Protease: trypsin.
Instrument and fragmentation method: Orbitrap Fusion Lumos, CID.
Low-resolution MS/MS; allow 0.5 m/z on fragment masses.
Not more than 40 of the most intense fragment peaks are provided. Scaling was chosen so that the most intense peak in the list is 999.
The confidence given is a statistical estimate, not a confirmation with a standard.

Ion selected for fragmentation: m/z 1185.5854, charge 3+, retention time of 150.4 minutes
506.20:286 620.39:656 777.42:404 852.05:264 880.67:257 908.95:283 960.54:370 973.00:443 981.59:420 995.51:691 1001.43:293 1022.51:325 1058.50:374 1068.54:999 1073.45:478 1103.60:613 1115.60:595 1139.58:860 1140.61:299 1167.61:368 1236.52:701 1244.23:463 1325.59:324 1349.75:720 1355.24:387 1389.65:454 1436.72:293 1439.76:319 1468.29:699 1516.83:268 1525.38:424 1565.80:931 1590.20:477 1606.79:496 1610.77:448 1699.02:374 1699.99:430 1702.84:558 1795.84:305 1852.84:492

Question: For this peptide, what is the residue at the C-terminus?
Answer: Lysine [K].

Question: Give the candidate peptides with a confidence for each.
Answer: [TMT6plex]-LYNPENIYLSEHGGGAGNNWASGFSQGEK[TMT6plex]
P(correct): 99%
Competing matches: none in contention

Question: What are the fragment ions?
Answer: b2 (506.20), b3 (620.39), y5 (777.42), b12^2 (852.05), b13^2 (880.67), b14^2 (908.95), b6 (960.54), b16^2 (973.00), y7 (981.59), y18^2 (995.51), b17^2 (1001.43), b18^2 (1058.50), y8 (1068.54), b7 (1073.45), y20^2 (1103.60), b19^2 (1115.60), y9 (1139.58), y9 M+1 (1140.61), b8 (1236.52), b21^2 (1244.23), y10 (1325.59), b9 (1349.75), y24^2 (1355.24), b24^2 (1389.65), b10 (1436.72), y11 (1439.76), y26^2 (1468.29), b27-H2O^2 or y27-NH3^2 (1516.83), y27^2 (1525.38), b11 (1565.80), b28^2 (1590.20), y28^2 (1606.79), y13 (1610.77), b12 (1702.84), y16 (1795.84), y17 (1852.84)

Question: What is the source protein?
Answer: Tubulin gamma-2 chain (TUBG2, Q9NRH3), residues 85 to 113; number of other genes with the same peptide: 1.

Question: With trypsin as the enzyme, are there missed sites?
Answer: No missed cleavages.

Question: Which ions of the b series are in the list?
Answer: b2, b3, b6, b7, b8, b9, b10, b11, b12, b13, b14, b16, b17, b18, b19, b21, b24 and b28.

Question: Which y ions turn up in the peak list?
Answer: y5, y7, y8, y9, y10, y11, y13, y16, y17, y18, y20, y24, y26, y27 and y28.